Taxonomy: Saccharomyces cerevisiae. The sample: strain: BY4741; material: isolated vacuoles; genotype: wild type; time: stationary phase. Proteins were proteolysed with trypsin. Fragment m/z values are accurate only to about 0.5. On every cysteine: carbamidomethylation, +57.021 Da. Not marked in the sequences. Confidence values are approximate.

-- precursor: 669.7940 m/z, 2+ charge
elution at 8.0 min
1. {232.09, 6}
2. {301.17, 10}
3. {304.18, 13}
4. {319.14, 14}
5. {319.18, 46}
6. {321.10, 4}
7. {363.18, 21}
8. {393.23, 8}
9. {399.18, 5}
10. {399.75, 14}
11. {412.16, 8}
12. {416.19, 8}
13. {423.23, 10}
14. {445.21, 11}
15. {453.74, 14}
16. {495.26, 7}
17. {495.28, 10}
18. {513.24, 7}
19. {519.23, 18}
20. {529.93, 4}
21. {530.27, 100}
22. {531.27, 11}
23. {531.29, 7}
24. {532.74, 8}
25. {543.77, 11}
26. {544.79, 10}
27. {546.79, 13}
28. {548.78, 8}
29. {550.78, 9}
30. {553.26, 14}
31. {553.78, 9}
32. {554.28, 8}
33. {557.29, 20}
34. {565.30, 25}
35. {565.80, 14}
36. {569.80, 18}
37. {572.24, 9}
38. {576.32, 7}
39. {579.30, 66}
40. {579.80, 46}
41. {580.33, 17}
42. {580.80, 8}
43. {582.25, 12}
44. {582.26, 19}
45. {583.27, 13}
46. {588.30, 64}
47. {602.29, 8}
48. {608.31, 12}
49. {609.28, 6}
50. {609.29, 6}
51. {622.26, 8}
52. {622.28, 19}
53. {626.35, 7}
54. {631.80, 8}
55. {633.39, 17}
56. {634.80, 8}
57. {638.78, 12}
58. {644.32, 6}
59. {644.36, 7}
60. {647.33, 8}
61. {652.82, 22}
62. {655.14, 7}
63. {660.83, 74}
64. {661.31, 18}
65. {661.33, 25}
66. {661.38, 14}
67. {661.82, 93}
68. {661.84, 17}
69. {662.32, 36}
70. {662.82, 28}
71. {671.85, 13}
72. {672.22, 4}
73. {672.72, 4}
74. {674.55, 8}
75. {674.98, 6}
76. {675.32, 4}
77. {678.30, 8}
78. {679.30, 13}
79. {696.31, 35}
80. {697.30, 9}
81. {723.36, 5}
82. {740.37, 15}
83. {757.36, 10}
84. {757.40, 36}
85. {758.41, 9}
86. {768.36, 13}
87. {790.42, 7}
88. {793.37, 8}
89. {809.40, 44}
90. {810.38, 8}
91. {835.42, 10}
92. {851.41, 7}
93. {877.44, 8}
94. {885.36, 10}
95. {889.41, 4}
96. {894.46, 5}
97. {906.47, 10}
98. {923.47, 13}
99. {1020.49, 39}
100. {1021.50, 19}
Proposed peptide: SNNEHNLPNHY 99%
Formula: C56H79N19O20
Error: -1.1 ppm
Matched intensity: 38%
Bond coverage: 7 of 10
Observed mass: 1337.573 Da
Peptide ends: one end was not made by the enzyme
Order taken from the database: S1-E4
Interpreted peaks: y4 at 530.27, precursor-H2O²⁺ at 660.83, b10²⁺ at 579.30, y2 at 319.18, b7 at 809.40, b9 at 1020.49, y6 at 757.40, b6 at 696.31, b9 isotope at 1021.50, b5 at 582.26, y6-NH3 at 740.37, b6-NH3 at 679.30, b4 at 445.21, y4 isotope at 531.27, y2-H2O at 301.17, b8 at 906.47, b6 isotope at 697.30, y6 isotope at 758.41, b7 isotope at 810.38, y3-NH3 at 416.19, y7-NH3 at 877.44, b6-H2O at 678.30, y4-NH3 at 513.24, y7 at 894.46, b8-NH3 at 889.41